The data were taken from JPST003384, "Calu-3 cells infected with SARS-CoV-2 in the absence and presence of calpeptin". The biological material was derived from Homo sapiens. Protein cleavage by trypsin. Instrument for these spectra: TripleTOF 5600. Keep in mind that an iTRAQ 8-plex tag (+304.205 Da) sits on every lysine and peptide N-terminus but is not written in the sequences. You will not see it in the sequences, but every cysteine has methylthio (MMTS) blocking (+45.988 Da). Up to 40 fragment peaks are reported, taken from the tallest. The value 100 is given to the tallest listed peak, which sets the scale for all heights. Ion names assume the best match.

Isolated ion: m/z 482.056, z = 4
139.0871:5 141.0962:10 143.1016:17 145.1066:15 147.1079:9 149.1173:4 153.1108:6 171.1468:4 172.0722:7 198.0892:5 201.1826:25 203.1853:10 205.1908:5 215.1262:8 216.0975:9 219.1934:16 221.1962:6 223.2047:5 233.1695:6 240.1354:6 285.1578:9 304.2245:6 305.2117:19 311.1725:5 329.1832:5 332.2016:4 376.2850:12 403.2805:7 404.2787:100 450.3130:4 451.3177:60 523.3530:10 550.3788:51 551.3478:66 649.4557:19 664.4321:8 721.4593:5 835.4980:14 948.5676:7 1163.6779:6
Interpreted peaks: 451.32: y1, 550.38: y2, 649.46: y3, 404.28: b1, 551.35: b2, 664.43: b3, 721.46: b4, 835.50: b5, 948.57: b6, 1163.68: b8, 376.29: a1, 523.35: a2, 172.07: int GN, 216.10: int NT, 285.16: int IGN, 311.17: int LNT-H2O, 329.18: int LNT, 305.21: whole tag
First choice: VFIGNLNTLVVK
Confidence in the match: very strong
Theoretical neutral mass: 1924.1971 Da; Bonds covered: 10 of 11; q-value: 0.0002; Precursor neutral mass: 1924.195 Da; Residues the ladder does not order: N7-T8